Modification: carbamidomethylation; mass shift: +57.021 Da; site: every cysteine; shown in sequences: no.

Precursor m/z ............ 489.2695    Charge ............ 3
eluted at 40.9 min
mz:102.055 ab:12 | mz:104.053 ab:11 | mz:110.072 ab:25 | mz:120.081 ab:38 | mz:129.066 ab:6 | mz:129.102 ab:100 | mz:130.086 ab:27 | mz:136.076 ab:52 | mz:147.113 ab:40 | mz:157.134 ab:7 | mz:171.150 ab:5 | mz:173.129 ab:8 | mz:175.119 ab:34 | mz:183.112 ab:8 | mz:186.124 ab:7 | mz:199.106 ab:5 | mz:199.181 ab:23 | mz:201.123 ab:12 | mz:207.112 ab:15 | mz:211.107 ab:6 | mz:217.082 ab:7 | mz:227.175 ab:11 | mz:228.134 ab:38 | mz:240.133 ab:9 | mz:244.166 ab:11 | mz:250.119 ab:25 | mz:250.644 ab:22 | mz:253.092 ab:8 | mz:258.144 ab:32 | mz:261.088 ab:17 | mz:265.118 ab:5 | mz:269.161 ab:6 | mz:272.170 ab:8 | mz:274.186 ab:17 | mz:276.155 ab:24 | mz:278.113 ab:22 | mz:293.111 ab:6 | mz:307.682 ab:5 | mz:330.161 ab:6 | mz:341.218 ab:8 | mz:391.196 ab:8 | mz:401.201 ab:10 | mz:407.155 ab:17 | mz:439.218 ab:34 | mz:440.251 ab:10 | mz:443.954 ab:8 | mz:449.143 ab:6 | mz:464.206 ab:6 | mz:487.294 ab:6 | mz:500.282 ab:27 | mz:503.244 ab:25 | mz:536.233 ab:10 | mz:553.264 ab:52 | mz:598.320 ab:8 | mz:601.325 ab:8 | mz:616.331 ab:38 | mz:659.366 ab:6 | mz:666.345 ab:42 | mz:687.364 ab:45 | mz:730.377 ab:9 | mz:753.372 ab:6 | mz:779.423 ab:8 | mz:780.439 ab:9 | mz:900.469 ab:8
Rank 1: TGKTDLALINYEK
Chance of being right: 0.99
Calculated mass: 1464.7824 Da; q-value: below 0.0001; Measured neutral mass: 1464.787 Da; Order not shown by the fragments: T1-D5
Marked peaks: y1 at 147.113; y2 at 276.155; y3 at 439.218; y4 at 553.264; y5 at 666.345; y6 at 779.423; b5 at 503.244; b6 at 616.331; b7 at 687.364; y1-H2O at 129.102; y1-NH3 at 130.086; y2-H2O at 258.144; y3-H2O 2+ at 211.107; y4-NH3 at 536.233; b3-H2O at 269.161; b6-H2O at 598.320; int(LIN) at 341.218; int(INY) at 391.196; int(TDLA) at 401.201; int(NYE) at 407.155; E immonium at 102.055; Y immonium at 136.076

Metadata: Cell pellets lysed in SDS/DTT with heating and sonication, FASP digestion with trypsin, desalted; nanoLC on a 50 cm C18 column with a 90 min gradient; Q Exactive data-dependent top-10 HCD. The sample: material: cell pellet. Proteolysis was carried out with trypsin. Measured on Q Exactive.